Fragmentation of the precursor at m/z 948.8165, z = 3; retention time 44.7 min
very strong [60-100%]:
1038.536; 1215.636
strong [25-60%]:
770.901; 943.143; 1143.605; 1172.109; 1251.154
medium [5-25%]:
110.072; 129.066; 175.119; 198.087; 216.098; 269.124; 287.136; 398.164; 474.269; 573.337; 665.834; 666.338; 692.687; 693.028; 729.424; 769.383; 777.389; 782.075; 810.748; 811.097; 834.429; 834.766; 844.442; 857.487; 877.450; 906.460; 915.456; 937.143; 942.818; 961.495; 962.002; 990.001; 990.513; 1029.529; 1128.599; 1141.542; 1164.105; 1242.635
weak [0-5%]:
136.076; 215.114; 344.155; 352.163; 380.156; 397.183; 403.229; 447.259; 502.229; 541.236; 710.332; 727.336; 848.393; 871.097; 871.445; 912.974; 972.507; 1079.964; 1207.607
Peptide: GASQASGPLPGPHFPLPGRGEVWGPGYR (very strong)
Mods: none
Formula: C130H190N38O35
Theoretical neutral mass: 2843.4256 Da
Precursor mass error: +0.7 ppm
Bond coverage: 15 of 27
Source protein: Thyroid receptor-interacting protein 6 (TRIP6, Q15654)
Residues: 187-214
Taxon: Homo sapiens
Order not shown by the fragments: G1-A2, P8-L9, P12-H13, P15-L16, P17-R19, G20-E21, V22-Y27
Identified fragments:
m/z 110.072: immonium H
m/z 129.066: b2
m/z 136.076: immonium Y
m/z 175.119: y1
m/z 198.087: b3-H2O
m/z 216.098: b3
m/z 269.124: int(ASQ-H2O)
m/z 287.136: int(ASQ)
m/z 344.155: b4
m/z 397.183: b5-H2O
m/z 398.164: b5-NH3
m/z 502.229: b6
m/z 541.236: b7-H2O
m/z 665.834: y12++
m/z 769.383: b9
m/z 770.901: y14++
m/z 834.429: y7
m/z 844.442: y15++
m/z 912.974: b19++
m/z 942.818: parent-H2O+++
m/z 943.143: parent-NH3+++
m/z 961.495: y17++
m/z 962.002: y17++ M+1
m/z 990.001: y18++
m/z 1029.529: y19-H2O++
m/z 1038.536: y19++
m/z 1143.605: y21++
m/z 1172.109: y22++
m/z 1215.636: y23++
m/z 1242.635: y24-NH3++
m/z 1251.154: y24++

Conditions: Sample origin: Homo sapiens. The proteins underwent trypsin digestion. Precursors were fragmented using HCD.